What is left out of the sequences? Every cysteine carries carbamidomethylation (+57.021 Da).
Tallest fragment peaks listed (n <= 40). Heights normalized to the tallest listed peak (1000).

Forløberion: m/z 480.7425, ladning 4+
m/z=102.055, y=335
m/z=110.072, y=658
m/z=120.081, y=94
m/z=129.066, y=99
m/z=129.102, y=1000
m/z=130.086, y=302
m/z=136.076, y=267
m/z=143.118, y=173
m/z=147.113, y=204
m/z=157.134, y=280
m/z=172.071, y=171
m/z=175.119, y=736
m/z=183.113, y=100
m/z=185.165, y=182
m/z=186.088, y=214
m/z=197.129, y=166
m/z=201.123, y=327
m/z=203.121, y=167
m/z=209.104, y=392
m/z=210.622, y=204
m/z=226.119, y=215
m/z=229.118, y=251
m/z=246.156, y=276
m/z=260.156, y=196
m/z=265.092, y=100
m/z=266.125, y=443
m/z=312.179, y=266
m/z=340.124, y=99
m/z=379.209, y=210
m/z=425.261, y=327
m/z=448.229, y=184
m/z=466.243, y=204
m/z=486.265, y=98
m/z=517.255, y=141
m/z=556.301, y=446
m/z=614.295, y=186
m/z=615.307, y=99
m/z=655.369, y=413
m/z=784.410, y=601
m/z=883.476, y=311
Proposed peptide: AHGISSQGNGQVEVMLHR - 99%
Intensity explained: 59%
From protein: Epididymis-specific alpha-mannosidase (MAN2B2, Q9Y2E5)
Protein positions: 778-795
Species: Homo sapiens
Peak assignments: 102.06: imm E | 110.07: imm H | 172.07: internal GN | 175.12: y1 | 183.11: internal IS-H2O | 186.09: internal QG | 201.12: internal IS | 209.10: b2 | 229.12: internal VE | 266.13: b3 | 312.18: y2 | 379.21: b4 | 425.26: y3 | 448.23: b5-H2O | 466.24: b5 | 556.30: y4 | 655.37: y5 | 784.41: y6 | 883.48: y7

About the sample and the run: Source species: Homo sapiens. The sample: material: primary fibroblasts; treatment: untreated control; extract: cytoplasmic fraction; method: LC-MS/MS data-dependent, Q Exactive, label-free. The digest was prepared with trypsin. Spectra were acquired by HCD fragmentation.